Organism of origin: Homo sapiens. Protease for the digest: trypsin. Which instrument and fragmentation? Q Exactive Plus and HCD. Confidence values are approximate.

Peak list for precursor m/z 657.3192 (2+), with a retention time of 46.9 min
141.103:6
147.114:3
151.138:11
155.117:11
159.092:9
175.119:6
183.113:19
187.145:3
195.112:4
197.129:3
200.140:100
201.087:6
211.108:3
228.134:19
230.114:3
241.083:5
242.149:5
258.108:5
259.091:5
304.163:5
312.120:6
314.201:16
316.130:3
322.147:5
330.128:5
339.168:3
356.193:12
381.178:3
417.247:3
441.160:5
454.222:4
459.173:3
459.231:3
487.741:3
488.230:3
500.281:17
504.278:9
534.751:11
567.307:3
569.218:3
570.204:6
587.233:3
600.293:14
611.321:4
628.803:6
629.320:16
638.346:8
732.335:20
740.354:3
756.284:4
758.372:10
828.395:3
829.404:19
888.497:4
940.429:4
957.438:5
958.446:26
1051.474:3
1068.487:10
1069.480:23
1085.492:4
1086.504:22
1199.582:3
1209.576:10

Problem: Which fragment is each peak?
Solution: y1 = 151.14, imm W = 159.09, a2 = 200.14, int EA = 201.09, b2-17 = 211.11, b2 = 228.13, int QE-28 = 230.11, int EE-18 = 241.08, int LQ = 242.15, int QE = 258.11, int EE = 259.09, int EAE-18 = 312.12, y2 = 314.20, int EW = 316.13, int EAE = 330.13, b3-17 = 339.17, b3 = 356.19, int EAEE = 459.17, y3 = 500.28, y8-18^2+ = 534.75, y9^2+ = 600.29, y4 = 629.32, y5-18 = 740.35, y5 = 758.37, y6 = 829.40, y7-18 = 940.43, y7 = 958.45, y8-18 = 1068.49, y8-17 = 1069.48, y8 = 1086.50, y9 = 1199.58

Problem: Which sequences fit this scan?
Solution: NLQEAEEWYK[+4.0251] [99%]

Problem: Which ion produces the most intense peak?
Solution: m/z: 200.140 | Ion: a2 | Description: the first 2 residues (NL), charge 1+, minus CO

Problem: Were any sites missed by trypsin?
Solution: It has none.

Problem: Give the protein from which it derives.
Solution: Vimentin (VIM, P08670), residues 283 to 292 (not unique: other genes encoding it, 1).

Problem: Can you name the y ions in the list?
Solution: y1, y2, y3, y4, y5, y6, y7, y8 and y9.